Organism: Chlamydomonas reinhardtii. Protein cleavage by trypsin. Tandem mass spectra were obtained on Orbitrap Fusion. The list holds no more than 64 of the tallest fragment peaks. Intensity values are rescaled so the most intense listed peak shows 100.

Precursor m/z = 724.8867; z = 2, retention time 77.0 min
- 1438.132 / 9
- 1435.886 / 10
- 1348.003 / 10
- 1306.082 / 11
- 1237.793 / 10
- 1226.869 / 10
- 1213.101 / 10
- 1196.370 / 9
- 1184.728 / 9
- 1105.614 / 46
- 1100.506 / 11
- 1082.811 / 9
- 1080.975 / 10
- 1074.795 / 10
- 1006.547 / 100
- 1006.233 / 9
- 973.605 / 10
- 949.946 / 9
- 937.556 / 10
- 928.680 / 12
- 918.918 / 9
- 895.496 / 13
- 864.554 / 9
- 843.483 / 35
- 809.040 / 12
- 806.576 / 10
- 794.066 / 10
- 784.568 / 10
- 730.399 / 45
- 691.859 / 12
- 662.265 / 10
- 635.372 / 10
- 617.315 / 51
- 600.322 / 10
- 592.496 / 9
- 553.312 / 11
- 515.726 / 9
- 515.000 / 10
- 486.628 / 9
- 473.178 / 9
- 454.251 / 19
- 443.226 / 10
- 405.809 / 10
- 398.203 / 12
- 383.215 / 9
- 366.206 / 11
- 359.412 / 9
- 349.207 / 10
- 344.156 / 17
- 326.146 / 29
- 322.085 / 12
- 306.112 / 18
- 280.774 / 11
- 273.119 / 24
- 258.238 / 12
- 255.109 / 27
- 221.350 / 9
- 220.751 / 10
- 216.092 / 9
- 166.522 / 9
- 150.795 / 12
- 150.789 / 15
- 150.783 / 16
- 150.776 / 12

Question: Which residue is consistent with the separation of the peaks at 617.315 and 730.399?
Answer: A residue mass of 113.084, that of leucine or isoleucine (L/I), matches the observed gap of 113.084.

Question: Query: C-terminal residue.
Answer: The residue is arginine (R).

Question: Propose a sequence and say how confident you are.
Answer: GNTAVYLLYAHAR, very high

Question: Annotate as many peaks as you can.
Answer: 383.215 = y3, 454.251 = y4, 617.315 = y5, 730.399 = y6, 843.483 = y7, 1006.547 = y8, 1105.614 = y9, 553.312 = y9²⁺, 273.119 = b3, 344.156 = b4, 443.226 = b5, 255.109 = b3-H2O, 326.146 = b4-H2O

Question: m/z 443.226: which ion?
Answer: Peak m/z 443.226 -> b5: the first 5 residues (GNTAV), charge 1+.

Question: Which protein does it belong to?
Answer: arginine--tRNA ligase (CHLRE_03g143887v5, A0A2K3DV46), residues 474 to 486.

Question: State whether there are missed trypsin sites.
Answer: No site was missed.